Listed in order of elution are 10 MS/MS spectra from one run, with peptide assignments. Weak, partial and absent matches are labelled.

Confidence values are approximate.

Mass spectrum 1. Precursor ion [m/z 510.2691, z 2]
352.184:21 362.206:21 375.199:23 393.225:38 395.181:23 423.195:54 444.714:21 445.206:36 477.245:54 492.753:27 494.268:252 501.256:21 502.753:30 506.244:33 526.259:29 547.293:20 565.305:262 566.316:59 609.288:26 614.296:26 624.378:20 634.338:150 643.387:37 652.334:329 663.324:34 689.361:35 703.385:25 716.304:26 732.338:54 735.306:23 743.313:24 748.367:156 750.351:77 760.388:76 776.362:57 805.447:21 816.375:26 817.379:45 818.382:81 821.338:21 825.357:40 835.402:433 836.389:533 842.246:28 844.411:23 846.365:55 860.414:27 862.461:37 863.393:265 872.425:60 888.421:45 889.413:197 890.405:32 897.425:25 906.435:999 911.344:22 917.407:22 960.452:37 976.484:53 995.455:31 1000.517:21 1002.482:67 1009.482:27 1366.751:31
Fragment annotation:
906.435	y9
835.402	y8
565.305	y5
494.268	y4
889.413	y9-NH3
748.367	y7
818.382	y8-NH3
477.245	y4-NH3
888.421	y9-H2O
817.379	y8-H2O
393.225	y3
445.206	y9-NH3++
526.259	b6
609.288	b7-H2O
444.714	y9-H2O++
501.256	precursor-H2O++
547.293	y5-H2O
Proposed sequence: IASNS[Dehydrated]ATAFR
Reliability: 80%

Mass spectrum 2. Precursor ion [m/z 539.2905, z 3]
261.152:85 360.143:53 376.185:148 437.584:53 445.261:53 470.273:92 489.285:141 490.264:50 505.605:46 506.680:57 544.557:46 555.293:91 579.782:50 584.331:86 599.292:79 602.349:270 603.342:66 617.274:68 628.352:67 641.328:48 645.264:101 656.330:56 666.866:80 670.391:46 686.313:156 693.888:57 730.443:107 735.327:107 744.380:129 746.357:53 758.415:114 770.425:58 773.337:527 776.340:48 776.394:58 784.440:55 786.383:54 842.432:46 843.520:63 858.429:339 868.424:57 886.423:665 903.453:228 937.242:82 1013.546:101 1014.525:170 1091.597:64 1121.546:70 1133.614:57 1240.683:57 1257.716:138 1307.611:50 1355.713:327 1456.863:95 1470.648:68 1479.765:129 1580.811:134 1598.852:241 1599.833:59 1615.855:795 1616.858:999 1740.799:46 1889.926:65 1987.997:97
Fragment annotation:
1616.858	precursor isotope
1615.855	precursor
886.423	b7
773.337	b6
858.429	a7
1355.713	b11
602.349	y5
1014.525	b8
376.185	y3
730.443	y6
555.293	b9-H2O++
261.152	y2
843.520	y7
1240.683	b10
868.424	b7-H2O
360.143	b3
505.605	y12+++
Proposed sequence: TEEREQIKLLN[Deamidated]NK
Reliability: 90%
Close rivals: TEEREQIKLLNN[Deamidated]K - 10%
The fragments leave the site open.
Chemical formula: C68H118N20O25
Monoisotopic mass: 1614.8577 Da

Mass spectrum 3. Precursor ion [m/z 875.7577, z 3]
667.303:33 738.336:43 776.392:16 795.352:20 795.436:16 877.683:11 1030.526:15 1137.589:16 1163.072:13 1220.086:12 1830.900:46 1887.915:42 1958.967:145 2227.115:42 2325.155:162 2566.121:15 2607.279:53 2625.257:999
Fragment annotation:
2625.257	precursor
2325.155	y26
1958.967	y22
1830.900	y20
738.336	b9
1887.915	y21
667.303	b8
795.352	b10
1137.589	y11
1163.072	y26++
1220.086	y28++
Proposed sequence: GEGGPP[Oxidation]GVAGPP[Oxidation]GGSGPAGPP[Oxidation]GPQGVKGER
Reliability: 30%

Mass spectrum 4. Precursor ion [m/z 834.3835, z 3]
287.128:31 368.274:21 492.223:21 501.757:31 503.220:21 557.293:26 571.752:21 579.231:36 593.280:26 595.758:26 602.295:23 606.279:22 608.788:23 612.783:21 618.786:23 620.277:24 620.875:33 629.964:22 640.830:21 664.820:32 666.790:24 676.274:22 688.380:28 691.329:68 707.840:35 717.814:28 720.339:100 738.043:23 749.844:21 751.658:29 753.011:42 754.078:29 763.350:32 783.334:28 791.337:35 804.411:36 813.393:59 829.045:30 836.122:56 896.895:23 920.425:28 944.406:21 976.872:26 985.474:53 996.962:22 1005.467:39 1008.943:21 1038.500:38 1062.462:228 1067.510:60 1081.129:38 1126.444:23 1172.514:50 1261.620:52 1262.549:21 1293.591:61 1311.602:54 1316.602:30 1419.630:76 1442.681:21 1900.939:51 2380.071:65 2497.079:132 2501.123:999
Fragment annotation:
2501.123	precursor
1062.462	y10
720.339	b14++
691.329	y6
1293.591	b13-H2O
1311.602	b13
1172.514	y11-H2O
1005.467	b20++
595.758	y11++
620.277	y5
896.895	b18-H2O++
996.962	b20-NH3++
492.223	y4
503.220	y9++
Proposed sequence: LDQGN[Deamidated]LHTSVSSAQGQDAAQSEEK
Reliability: 70%
Close rivals: LDQ[Deamidated]GNLHTSVSSAQGQDAAQSEEK - 15%
The fragments leave the site open.

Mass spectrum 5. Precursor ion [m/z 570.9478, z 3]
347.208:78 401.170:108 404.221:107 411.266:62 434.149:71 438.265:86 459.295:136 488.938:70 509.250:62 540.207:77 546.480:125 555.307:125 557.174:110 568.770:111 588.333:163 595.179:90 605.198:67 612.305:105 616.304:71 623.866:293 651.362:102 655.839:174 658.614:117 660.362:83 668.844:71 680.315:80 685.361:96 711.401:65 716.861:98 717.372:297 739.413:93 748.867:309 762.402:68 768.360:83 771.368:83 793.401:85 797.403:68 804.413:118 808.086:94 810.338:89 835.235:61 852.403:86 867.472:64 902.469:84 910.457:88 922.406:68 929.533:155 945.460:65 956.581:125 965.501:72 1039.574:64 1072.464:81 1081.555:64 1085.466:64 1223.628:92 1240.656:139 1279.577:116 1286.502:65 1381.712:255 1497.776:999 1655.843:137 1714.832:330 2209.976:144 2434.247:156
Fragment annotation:
748.867	y13++
1381.712	y12
655.839	y11++
588.333	y5
929.533	y8
459.295	y4
401.170	b4
Proposed sequence: DVDAAYM[Oxidation]NKVELQAK
Reliability: 75%
Close rivals: DVDAAFM[Dioxidation]NKVELQAK - 5%; DVDSAYMNKVELQAK - 5%
Different peptides fit this precursor.

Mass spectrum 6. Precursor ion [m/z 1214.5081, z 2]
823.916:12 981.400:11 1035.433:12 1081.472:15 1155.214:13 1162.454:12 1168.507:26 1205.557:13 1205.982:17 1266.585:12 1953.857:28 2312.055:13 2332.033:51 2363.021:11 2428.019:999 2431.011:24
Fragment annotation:
2428.019	precursor
1953.857	y19
1205.982	precursor-NH3++
1266.585	y12
1162.454	b11
981.400	y9
Proposed sequence: TEEDPEGAM[Oxidation]SVVSVETSDDGTTR
Reliability: 55%
Close rivals: TEEDP[Oxidation]EGAMSVVSVETSDDGTTR - 5%
The fragments leave the site open.

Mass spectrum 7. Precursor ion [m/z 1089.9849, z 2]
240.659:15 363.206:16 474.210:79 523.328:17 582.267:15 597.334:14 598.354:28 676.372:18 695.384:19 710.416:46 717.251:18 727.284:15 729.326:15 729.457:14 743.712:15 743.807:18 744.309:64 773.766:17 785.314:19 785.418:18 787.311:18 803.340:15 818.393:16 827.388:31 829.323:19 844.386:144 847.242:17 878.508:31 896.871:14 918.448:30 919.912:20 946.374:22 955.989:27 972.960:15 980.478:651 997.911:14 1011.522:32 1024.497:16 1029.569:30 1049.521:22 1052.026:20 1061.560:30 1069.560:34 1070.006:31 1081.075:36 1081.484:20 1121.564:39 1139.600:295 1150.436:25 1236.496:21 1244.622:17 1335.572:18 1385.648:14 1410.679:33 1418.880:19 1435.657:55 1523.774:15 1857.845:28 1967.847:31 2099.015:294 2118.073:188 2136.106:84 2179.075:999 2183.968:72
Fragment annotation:
844.386	y7
744.309	b7
1435.657	y14
1236.496	b13
1081.484	precursor-NH3++
1335.572	b14
582.267	y10++
727.284	b7-NH3
Proposed sequence: AENNSEVGASGYGVP[Oxidation]GPTWDR
Reliability: 20%
Close rivals: AENNSEVGASGYGVPGPTW[Oxidation]DR - 5%
The fragments leave the site open.

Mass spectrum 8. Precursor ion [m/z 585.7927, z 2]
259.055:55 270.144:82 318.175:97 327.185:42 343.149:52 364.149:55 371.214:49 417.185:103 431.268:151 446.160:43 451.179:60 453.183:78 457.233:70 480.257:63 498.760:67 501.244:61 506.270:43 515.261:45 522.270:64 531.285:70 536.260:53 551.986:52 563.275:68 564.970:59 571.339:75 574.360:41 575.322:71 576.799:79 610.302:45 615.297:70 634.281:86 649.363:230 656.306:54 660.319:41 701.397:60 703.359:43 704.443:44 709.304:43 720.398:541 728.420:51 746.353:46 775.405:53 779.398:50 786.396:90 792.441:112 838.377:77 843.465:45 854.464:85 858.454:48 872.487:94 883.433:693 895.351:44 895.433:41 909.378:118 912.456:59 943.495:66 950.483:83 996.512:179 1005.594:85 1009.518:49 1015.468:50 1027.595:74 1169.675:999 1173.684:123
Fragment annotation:
883.433	y8
720.398	y7
649.363	y6
996.512	y9
318.175	y3
270.144	b3-H2O
498.760	y9++
451.179	b4
364.149	internal-SIM[Dioxidation]
Proposed sequence: SSIM[Dioxidation]AFAIGNK
Reliability: 90%
Chemical formula: C50H83N13O17S
Monoisotopic mass: 1169.5751 Da

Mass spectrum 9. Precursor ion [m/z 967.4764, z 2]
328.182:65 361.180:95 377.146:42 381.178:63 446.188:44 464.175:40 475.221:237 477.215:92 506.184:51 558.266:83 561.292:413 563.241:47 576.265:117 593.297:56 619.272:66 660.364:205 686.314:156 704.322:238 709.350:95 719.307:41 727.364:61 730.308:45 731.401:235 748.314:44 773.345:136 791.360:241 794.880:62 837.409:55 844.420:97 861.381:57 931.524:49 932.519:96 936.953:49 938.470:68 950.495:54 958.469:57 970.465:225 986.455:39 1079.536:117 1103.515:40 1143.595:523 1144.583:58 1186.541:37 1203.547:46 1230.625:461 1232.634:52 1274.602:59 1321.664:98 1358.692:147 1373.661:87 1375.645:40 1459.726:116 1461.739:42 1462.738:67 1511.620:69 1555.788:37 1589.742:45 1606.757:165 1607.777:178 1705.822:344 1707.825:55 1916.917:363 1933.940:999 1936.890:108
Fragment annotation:
1933.940	precursor
1143.595	y11
1230.625	y12
561.292	y5
1705.822	y16
791.360	b7
704.322	b6
475.221	b4
731.401	y7
660.364	y6
1606.757	y15
686.314	b6-H2O
1358.692	y13
773.345	b7-H2O
576.265	b5
1459.726	y14
844.420	y16-H2O++
361.180	y3
1373.661	b13
558.266	b5-H2O
328.182	b3
794.880	y15-H2O++
1274.602	b12
958.469	precursor-H2O++
931.524	y9
1203.547	b11
1589.742	y15-NH3
377.146	internal-M[Oxidation]TQ
464.175	internal-M[Oxidation]TQS
1186.541	b11-NH3
1555.788	b15-H2O
Proposed sequence: DIVM[Oxidation]TQSPDSLAVSLGER
Reliability: 99%
Chemical formula: C80H136N22O31S
Monoisotopic mass: 1932.9463 Da

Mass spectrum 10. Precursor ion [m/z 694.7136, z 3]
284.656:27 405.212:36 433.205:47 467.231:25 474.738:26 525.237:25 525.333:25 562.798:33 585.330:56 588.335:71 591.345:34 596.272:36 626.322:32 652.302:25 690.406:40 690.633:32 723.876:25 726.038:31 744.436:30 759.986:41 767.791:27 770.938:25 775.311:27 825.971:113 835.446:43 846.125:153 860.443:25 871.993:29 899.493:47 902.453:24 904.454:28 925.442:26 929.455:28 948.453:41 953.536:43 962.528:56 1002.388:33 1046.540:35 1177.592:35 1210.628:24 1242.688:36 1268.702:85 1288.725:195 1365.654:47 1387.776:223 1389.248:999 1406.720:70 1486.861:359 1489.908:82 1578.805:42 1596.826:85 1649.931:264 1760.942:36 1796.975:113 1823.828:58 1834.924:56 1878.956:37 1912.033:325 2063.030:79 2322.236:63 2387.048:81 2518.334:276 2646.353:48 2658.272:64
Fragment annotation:
1486.861	y14
1912.033	y17
1649.931	y15
1288.725	y12
1796.975	y16
588.335	y11++
962.528	y9
433.205	b4
405.212	a4
596.272	b5
Proposed sequence: GLDFYVVLGRPGFSIADKK
Reliability: 80%

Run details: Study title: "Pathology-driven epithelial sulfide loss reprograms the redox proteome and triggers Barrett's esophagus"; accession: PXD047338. The sample originates from Homo sapiens. Proteolysis: trypsin. Data were collected on timsTOF Pro 2.